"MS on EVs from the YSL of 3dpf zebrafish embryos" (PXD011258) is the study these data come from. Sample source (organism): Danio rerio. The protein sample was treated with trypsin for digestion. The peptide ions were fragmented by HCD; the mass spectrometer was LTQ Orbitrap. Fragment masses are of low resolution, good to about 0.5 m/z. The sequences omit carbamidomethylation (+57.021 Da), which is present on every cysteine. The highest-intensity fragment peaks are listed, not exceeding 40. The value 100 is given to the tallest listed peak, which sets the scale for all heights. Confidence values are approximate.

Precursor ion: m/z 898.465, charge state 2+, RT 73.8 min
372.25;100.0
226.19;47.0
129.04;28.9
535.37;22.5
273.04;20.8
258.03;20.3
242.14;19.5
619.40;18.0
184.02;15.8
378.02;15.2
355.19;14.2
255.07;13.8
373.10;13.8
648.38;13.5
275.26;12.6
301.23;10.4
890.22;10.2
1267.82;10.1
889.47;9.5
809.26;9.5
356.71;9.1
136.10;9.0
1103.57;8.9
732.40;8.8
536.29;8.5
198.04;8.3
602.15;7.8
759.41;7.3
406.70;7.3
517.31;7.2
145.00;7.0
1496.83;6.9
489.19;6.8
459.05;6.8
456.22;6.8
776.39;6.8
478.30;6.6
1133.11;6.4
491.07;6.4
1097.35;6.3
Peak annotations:
ion	m/z
y2 +QK	275.26
y3 +P	372.25
y4 +Y	535.37
y5 +I	648.38
y6 +Q	776.39
y9 +DVI	1103.57
b2 +GS	145.00
b4 +GV	301.23
y1-18	129.04
y2-17	258.03
y3-17	355.19
y4-18	517.31
y6-17	759.41
b3-18	184.02
a4	273.04
immonium Y	136.10
y3 M+1	373.10
y4 M+1	536.29
Proposed peptide: GSGVTQYDVIQIYPQK (0.99)
Explained intensity: 57%
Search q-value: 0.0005
Taxon: Danio rerio
Measured neutral mass: 1794.915 Da
Stretches of unproven order: G1-S2, G3-V4, T5-Y7, D8-I10, Q15-K16